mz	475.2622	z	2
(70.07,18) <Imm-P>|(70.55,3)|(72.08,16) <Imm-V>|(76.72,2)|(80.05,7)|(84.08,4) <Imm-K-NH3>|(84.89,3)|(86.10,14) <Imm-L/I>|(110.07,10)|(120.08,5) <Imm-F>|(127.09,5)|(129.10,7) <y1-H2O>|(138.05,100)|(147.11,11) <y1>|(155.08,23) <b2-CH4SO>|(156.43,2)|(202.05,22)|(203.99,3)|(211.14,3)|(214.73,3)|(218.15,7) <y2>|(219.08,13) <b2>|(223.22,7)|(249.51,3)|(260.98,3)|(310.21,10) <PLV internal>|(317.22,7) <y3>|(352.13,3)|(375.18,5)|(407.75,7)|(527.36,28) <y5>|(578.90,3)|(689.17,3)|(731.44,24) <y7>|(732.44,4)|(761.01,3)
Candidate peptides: {"AM(ox)GFPLVAK": "almost certain"}
Mods: oxidation on M2
Chemical formula: C44H72N10O11S
Monoisotopic mass: 948.5103 Da
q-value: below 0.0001
Protein: CoA-binding protein (NVIE_003120, A0A060HMT2)
Taxon: Nitrososphaera viennensis
Measured neutral mass: 948.510 Da

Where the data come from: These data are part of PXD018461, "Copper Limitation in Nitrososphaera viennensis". The sample was sourced from Nitrososphaera viennensis EN76. Recorded for this sample: strain: EN76; material: cells; treatment: copper limitation (TETA chelator); time: 13 days; extract: TRIzol protein extract. The proteins underwent trypsin digestion. Data were collected on Q Exactive Plus. Multiply charged fragments may be listed at their singly charged m/z, since the data were charge-deconvoluted.